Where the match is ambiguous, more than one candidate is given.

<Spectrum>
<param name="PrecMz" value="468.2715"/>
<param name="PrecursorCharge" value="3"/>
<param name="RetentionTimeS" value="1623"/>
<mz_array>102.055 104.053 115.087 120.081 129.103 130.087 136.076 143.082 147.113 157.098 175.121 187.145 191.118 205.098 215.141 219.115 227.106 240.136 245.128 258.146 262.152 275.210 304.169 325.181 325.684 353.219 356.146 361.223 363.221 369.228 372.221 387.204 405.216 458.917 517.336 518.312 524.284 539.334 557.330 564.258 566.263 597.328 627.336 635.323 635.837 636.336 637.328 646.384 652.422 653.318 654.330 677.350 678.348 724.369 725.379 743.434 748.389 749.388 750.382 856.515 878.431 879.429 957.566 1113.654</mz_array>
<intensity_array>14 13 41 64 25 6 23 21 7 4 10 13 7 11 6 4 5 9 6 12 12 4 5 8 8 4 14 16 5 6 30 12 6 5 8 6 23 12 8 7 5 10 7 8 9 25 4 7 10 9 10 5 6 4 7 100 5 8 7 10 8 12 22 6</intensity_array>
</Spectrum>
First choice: AAFGVTIPEELKK
Est. probability: 99%
Other possibilities: none in contention
Mods: none; Formula: C65H107N15O19; Precursor error: +4.2 ppm; Explained intensity: 61%; Backbone bonds with an ion: 9 of 12; Measured neutral mass: 1401.793 Da
Interpreted peaks: 743.434 -> y6, 120.081 -> immonium F, 115.087 -> a2, 372.221 -> y6²⁺, 129.103 -> y1-H2O, 957.566 -> y8, 143.082 -> b2, 102.055 -> immonium E, 356.146 -> int PEE, 187.145 -> int TI-CO, 262.152 -> a3, 258.146 -> int GVT, 205.098 -> int FG, 856.515 -> y7, 597.328 -> int PEELK, 240.136 -> int GVT-H2O, 557.330 -> y10²⁺, 517.336 -> y4, 147.113 -> y1, 191.118 -> int AF-CO, 646.384 -> y5, 405.216 -> int FGVT, 1113.654 -> y10, 130.087 -> y1-NH3, 215.141 -> int TI, 304.169 -> int FGV, 227.106 -> int PE, 275.210 -> y2, 219.115 -> int AF, 157.098 -> int GV

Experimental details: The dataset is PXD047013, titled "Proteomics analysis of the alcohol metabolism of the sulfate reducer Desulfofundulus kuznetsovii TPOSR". Sample source (organism): Desulfofundulus sp. TPOSR. The sample: strain: TPOSR (DSM 110707); genome: GCF_011393055.1; material: cells; treatment: methanol (20 mM) as electron donor; time: mid-exponential phase. Digestion: trypsin. Acquisition details: instrument Orbitrap Exploris 480, fragmentation HCD.